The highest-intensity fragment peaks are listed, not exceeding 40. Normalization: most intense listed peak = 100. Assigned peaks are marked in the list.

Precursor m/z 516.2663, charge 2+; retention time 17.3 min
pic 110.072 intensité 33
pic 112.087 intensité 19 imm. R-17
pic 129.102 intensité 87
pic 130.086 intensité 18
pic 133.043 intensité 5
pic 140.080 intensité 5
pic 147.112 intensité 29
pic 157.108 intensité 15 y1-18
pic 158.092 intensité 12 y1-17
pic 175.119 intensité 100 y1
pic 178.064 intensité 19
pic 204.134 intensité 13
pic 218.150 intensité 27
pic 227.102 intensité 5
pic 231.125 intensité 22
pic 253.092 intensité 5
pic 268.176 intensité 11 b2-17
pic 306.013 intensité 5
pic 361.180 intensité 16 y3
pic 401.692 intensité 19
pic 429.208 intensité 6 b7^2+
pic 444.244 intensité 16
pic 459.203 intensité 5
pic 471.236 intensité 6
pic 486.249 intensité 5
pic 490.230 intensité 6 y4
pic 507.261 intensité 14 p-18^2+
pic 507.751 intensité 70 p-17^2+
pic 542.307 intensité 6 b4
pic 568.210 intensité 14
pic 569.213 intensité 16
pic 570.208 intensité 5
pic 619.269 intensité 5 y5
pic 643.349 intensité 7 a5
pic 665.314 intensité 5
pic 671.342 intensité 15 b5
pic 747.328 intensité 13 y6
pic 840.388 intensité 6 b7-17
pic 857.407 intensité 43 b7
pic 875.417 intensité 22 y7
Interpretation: RKQEEADR
Probability correct: 0.99
Could also be: n/a
Modifications: none | Calculated monoisotopic mass: 1030.5156 Da | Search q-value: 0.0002 | From protein: Caldesmon (CALD1, Q05682) | Neutral mass: 1030.518 Da | Residues the ladder does not order: A6-D7

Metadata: This one is from Homo sapiens. Sample conditions: run type: fraction series; material: kidney cortex biopsy, pooled; fraction: gel slice 09. Proteins were digested with trypsin. Instrument used: Q Exactive HF.